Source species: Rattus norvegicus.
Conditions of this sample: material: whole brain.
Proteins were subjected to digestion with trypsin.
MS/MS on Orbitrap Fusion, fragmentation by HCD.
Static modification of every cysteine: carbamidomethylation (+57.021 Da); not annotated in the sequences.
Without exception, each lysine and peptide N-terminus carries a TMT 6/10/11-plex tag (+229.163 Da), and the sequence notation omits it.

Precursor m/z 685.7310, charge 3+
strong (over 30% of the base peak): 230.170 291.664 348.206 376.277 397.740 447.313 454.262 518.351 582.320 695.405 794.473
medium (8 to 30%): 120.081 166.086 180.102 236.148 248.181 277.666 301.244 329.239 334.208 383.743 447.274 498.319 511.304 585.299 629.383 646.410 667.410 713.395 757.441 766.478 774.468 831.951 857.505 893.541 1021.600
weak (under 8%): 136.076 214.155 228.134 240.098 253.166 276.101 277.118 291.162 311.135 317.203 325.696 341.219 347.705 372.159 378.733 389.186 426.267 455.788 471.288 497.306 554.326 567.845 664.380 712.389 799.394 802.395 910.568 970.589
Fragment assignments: 376.277 = y1 +K, 447.313 = y2 +A, 518.351 = y3 +A, 646.410 = y4 +Q, 774.468 = y5 +Q, 317.203 = b1 +S, 454.262 = b2 +H, 582.320 = b3 +Q, 291.664 = b3²⁺, 695.405 = b4 +L, 348.206 = b4²⁺, 794.473 = b5 +V, 397.740 = b5²⁺, 893.541 = b6 +V, 447.274 = b6²⁺, 1021.600 = b7 +Q, 511.304 = b7²⁺, 567.845 = b8²⁺ +L, 629.383 = y4-NH3, 757.441 = y5-NH3, 857.505 = y6-CH4SO, 970.589 = y7-CH4SO, 831.951 = b13-NH3²⁺, 426.267 = a2, 554.326 = a3, 667.410 = a4, 766.478 = a5, 228.134 = internal VQ, 276.101 = internal M(ox)Q, 341.219 = internal QLV, 389.186 = internal QLM(ox), 230.170 = cleaved tag
ID: SHQLVVQLM(ox)QQAAK [0.99]
Mods: oxidation on M9
Calculated monoisotopic mass: 2054.1712 Da
Error: -0.0 ppm
Bonds covered: 13 of 13
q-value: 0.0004
Neutral mass: 2054.171 Da
Order not fixed by the main ion series: none